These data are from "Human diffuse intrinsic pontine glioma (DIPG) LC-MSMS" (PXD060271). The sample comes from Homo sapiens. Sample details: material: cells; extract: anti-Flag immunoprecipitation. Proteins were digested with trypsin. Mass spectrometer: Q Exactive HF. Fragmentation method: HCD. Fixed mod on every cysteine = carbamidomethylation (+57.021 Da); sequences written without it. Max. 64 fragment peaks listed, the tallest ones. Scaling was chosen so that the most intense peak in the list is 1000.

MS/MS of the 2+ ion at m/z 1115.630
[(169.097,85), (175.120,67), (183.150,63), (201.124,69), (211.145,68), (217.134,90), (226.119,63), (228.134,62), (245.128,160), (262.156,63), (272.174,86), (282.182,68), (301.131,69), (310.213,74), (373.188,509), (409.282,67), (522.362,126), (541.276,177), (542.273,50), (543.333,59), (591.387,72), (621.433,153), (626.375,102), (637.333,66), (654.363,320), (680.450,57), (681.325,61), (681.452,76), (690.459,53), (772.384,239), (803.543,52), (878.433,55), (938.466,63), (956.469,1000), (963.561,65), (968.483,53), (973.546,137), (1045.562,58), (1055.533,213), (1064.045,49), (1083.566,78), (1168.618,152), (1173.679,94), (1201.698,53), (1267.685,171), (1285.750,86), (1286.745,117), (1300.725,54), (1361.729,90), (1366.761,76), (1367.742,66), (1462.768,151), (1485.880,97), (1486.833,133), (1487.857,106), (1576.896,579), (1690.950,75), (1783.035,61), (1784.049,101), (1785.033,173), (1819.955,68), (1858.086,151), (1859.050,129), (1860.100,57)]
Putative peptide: PFQPALPLVVLVPSPGGDAVEK - highly likely
Monoisotopic mass: 2229.2409 Da | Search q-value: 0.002 | Protein: Germinal-center associated nuclear protein (MCM3AP, O60318) | Protein's organism: Homo sapiens | Neutral mass: 2229.245 Da | Stretches of unproven order: P1-F2, P4-A5, P7-L8, P13-S14, P15-K22
Peak annotations:
ion	m/z
int PA	169.097
int LP-CO	183.150
int LP	211.145
a2	217.134
int QP	226.119
b2	245.128
int PAL	282.182
int PLV	310.213
b3	373.188
int PLVV	409.282
int PLVVL	522.362
b5	541.276
int PALPLV	591.387
int PLVVLV	621.433
b6-NH3	637.333
b6	654.363
y8	772.384
y10-H2O	938.466
y10	956.469
b9	963.561
y11	1055.533
y12	1168.618
y13	1267.685
y14	1366.761
y16	1576.896
y19	1858.086